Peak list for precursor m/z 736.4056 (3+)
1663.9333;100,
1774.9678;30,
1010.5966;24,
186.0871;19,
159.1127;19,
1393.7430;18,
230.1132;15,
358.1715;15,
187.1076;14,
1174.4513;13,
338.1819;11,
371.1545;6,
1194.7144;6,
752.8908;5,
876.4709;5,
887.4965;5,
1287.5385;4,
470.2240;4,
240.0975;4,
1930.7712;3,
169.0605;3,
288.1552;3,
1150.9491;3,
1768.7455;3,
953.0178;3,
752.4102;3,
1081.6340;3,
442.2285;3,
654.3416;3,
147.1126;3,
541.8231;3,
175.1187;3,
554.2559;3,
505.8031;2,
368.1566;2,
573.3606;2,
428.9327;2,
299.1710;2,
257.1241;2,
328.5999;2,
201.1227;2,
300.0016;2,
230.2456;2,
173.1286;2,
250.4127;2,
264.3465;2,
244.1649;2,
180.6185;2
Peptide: SVTQQPGSEVIAPQKTPAQLK
Conf.: 90%
Modified residues: none; Molecular formula: C96H163N27O32; Precursor error: -0.4 ppm; Explained intensity: 66%; Backbone bonds with an ion: 7 of 20; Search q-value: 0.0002; Protein: Valine--tRNA ligase (Vars1, Q9Z1Q9); Observed mass: 2206.195 Da
Peak annotations: 147.1126 -> y1 | 1010.5966 -> y9 | 505.8031 -> y9²⁺ | 1081.6340 -> y10 | 1194.7144 -> y11 | 1663.9333 -> y16 | 187.1076 -> b2 | 288.1552 -> b3 | 1774.9678 -> y17-NH3 | 887.4965 -> y17-H2O²⁺ | 159.1127 -> a2 | 173.1286 -> internal VT-CO | 201.1227 -> internal VT | 230.1132 -> internal TQ | 257.1241 -> internal QQ | 358.1715 -> internal TQQ | 371.1545 -> internal PGSE | 470.2240 -> internal PGSEV

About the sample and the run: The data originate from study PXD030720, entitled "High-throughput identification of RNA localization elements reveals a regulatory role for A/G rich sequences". The sample was prepared from Mus musculus. Sample conditions: material: RNA pull-down eluate from differentiated neuronal cell lysate; extract: desthiobiotinylated RNA affinity purification. Digestion of the proteins employed trypsin. Spectra were acquired on Q Exactive HF. Charge deconvolution was applied to those fragments whose charge was readable.